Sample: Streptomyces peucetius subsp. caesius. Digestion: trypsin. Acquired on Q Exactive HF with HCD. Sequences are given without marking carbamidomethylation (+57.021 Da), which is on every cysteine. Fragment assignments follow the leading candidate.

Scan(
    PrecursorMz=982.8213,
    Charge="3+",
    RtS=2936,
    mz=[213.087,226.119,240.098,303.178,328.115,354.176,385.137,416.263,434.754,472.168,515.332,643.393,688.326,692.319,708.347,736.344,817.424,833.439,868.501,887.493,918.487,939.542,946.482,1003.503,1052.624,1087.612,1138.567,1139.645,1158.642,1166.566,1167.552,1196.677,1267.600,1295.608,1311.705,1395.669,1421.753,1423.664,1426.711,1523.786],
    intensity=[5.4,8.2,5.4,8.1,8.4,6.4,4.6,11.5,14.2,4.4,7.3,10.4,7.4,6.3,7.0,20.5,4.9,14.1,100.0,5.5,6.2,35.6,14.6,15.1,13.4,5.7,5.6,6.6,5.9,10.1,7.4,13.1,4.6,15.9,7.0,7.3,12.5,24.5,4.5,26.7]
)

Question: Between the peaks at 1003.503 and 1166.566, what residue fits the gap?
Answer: The difference is 163.063, which corresponds to tyrosine (Y), residue mass 163.063.

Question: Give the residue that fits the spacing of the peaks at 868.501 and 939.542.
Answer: The spacing comes out at 71.041. That corresponds to alanine (A), residue mass 71.037.

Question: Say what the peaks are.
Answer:
303.178,y2+
416.263,y3+
515.332,y4+
643.393,y5+
868.501,y7+
434.754,y7++
939.542,y8+
1052.624,y9+
1196.677,y11+
1311.705,y12+
1523.786,y14+
736.344,b5+
946.482,b7+
1003.503,b8+
1166.566,b9+
1295.608,b10+
1423.664,b11+
817.424,y15-H2O++
708.347,a5+
918.487,a7+
1138.567,a9+
1395.669,a11+
213.087,PD internal
226.119,QP internal
328.115,PDD internal
354.176,PQQ internal
385.137,PDDG internal
472.168,PDDGS internal

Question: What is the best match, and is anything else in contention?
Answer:
1. WRETYPLGYEQPDDGSLAPQQVIQR - 0.99

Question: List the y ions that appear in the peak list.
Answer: y2, y3, y4, y5, y7, y8, y9, y11, y12 and y14.

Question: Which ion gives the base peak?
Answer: Ion y7+ is the peak at m/z 868.501: the last 7 residues (PQQVIQR), charge 1+.

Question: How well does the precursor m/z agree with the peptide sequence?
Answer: With a calculated m/z of 982.8175, the error comes to +3.8 ppm.